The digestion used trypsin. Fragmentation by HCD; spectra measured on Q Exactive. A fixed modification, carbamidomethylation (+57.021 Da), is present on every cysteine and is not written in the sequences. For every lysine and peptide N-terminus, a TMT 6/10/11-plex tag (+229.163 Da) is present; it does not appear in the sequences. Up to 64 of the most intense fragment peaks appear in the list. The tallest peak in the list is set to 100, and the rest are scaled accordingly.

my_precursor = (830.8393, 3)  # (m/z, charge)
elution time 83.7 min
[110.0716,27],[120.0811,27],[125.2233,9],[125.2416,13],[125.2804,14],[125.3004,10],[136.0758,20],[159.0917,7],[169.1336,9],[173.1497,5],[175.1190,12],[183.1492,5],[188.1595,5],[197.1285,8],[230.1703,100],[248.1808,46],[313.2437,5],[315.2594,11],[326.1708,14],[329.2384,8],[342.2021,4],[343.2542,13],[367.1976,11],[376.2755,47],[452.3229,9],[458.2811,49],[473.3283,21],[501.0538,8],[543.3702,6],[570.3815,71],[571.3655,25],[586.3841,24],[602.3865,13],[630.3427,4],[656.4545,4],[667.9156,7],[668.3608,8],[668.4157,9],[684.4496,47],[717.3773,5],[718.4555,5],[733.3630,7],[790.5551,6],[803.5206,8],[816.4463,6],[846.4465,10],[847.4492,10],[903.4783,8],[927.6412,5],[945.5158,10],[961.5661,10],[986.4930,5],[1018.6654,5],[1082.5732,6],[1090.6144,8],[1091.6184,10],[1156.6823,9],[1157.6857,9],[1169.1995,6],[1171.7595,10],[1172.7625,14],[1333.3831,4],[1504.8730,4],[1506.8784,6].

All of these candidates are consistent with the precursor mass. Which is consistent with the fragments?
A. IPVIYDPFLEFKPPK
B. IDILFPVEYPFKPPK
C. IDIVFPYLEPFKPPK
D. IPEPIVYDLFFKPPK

B

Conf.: 0.99
Interpreted peaks:
120.0811  F immonium
136.0758  Y immonium
169.1336  int(PV-CO)
197.1285  int(PV)
230.1703  whole tag
315.2594  a_1
326.1708  int(PVE)
342.2021  int(DIL)
343.2542  b_1
376.2755  y_1
458.2811  b_2
473.3283  y_2
543.3702  a_3
570.3815  y_3
571.3655  b_3
586.3841  y_6 2+
602.3865  int(PFK)
656.4545  a_4
667.9156  y_7 2+
668.4157  y_7 2+ isotope
684.4496  b_4
927.6412  y_4
1156.6823  b_8
1157.6857  b_8 isotope
1171.7595  y_6
1172.7625  y_6 isotope